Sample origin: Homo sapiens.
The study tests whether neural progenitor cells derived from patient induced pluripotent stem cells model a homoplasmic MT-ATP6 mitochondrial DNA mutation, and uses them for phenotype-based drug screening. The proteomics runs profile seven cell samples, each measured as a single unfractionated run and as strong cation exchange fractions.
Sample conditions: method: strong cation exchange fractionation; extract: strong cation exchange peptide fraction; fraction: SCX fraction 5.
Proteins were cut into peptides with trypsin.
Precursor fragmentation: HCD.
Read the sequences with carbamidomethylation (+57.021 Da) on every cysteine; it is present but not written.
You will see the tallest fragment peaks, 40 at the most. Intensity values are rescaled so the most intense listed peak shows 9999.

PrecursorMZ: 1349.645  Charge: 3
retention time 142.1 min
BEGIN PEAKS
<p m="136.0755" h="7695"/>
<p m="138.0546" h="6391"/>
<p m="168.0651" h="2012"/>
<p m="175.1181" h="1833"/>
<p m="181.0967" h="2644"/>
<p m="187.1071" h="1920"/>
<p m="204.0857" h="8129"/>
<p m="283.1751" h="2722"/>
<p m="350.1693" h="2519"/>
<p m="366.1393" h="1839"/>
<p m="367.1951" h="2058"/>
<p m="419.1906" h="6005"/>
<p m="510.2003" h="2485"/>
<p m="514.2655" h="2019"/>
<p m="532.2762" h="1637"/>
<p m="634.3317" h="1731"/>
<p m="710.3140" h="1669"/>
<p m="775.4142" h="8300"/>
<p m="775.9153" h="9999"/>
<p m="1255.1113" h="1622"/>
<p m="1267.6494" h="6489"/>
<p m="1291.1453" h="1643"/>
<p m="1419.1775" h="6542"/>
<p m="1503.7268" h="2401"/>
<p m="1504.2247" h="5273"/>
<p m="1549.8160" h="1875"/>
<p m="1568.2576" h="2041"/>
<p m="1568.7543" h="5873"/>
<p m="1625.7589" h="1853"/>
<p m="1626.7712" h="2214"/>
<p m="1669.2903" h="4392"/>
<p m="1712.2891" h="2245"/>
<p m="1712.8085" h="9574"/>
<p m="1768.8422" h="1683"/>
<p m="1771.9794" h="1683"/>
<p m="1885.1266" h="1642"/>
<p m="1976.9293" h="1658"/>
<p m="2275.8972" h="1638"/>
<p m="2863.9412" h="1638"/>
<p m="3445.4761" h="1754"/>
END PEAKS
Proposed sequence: SVYCISSDGAGIQ[Deamidated]EAVEEAECAGLPGKPPAIQACNLQR (prob. 0.90)
Modified residues: deamidation on Q13
Chemical formula: C169H272N48O61S3
Monoisotopic mass: 4045.8820 Da
Share of listed intensity explained: 61%
Bond coverage: 12 of 37
Source protein: Papilin (PAPLN, O95428)
Position in protein: 386-423
Observed mass: 4045.913 Da
Identified fragments: imm(Y) at 136.0755, y1 at 175.1181, b2 at 187.1071, internal-PGK at 283.1751, b3 at 350.1693, b4 at 510.2003, y11 2+ at 634.3317, b6 at 710.3140, y14 2+ at 775.4142, y14 2+ 13C at 775.9153, y11 at 1267.6494, y26 2+ at 1419.1775, y28 2+ at 1504.2247, y14 at 1549.8160, y30 2+ at 1568.2576, y30 2+ 13C at 1568.7543, y31 2+ at 1625.7589, y32 2+ at 1669.2903, y33 2+ at 1712.8085